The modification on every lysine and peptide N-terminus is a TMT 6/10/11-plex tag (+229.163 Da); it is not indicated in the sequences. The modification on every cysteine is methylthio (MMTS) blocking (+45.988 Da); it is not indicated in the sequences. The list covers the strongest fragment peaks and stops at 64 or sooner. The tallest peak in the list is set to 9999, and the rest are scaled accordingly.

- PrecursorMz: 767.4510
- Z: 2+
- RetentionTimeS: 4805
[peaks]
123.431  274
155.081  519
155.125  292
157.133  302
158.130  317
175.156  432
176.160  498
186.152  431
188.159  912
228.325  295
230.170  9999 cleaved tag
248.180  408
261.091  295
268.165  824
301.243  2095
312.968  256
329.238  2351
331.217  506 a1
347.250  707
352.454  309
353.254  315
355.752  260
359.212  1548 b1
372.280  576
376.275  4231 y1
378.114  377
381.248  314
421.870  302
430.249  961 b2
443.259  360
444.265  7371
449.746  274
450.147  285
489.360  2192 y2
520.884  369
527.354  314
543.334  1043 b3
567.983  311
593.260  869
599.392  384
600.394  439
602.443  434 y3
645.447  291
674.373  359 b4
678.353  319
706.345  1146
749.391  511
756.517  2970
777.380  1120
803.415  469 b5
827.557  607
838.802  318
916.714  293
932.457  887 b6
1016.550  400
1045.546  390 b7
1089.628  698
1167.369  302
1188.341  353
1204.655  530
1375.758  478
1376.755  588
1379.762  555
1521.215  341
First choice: EALMEEILK
P(correct): 99%
Mods: only the fixed ones
Monoisotopic mass: 1532.8890 Da
Bonds covered: 8 of 8
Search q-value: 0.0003
Neutral mass: 1532.887 Da
Order taken from the database: none

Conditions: The biological material was derived from Oryctolagus cuniculus. The study tests whether microflow LC-MS/MS can replace nanoflow LC-MS/MS for deep TMT-based proteomics, applied to rabbit left ventricular myocardium from severe daunorubicin-induced cardiomyopathy. Three daunorubicin-treated and three saline control rabbits were TMT-labelled, pooled, and analysed after 1D or 2D (high-pH fractionation) separation. Protein digestion was performed with trypsin. Instrument used: Q Exactive. Fragmentation used: HCD.